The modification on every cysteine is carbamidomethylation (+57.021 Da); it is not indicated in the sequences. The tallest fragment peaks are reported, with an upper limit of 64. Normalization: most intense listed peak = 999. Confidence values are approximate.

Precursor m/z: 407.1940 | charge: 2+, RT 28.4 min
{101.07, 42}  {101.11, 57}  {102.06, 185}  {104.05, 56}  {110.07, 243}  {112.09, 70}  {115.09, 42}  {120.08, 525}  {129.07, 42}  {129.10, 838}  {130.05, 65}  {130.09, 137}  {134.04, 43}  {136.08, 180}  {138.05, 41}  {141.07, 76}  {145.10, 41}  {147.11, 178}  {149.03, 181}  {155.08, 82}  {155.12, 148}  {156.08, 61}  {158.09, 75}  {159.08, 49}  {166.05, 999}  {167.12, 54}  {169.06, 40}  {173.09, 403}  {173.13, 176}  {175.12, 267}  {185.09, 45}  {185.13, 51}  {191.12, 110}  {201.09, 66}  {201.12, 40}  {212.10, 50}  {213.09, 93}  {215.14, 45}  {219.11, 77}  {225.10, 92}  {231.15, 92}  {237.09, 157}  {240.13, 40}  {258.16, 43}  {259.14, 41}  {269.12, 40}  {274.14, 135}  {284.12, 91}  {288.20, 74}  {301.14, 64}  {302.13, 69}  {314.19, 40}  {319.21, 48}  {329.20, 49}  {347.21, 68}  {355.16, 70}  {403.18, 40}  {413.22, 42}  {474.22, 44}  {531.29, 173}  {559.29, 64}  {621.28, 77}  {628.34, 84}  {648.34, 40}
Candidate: KFAETAM(+15.99) [90%]
Modifications: oxidation on M7 | Calculated mass: 812.3738 Da | Precursor mass error: -0.5 ppm | Bond coverage: 3 of 6 | Measured neutral mass: 812.373 Da | Cleavage: one end was not made by the enzyme
Matched peaks: [(101.11, "a1"), (102.06, "E immonium"), (104.05, "M immonium"), (120.08, "F immonium"), (166.05, "y1"), (173.09, "y2-CH4SO"), (237.09, "y2"), (258.16, "b2-H2O"), (259.14, "b2-NH3"), (274.14, "y3-CH4SO"), (284.12, "int. AET-H2O"), (302.13, "int. AET"), (319.21, "a3"), (329.20, "b3-H2O"), (347.21, "b3"), (403.18, "y4-CH4SO"), (559.29, "b5-H2O"), (621.28, "y6-CH4SO"), (648.34, "b6")]

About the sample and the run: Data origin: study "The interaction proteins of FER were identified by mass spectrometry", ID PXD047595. organism=Arabidopsis thaliana. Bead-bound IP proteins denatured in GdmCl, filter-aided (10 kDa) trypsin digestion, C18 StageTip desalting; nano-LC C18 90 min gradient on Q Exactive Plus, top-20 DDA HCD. Proteins were digested with trypsin. Instrument used: Q Exactive Plus. Fragmentation used: HCD.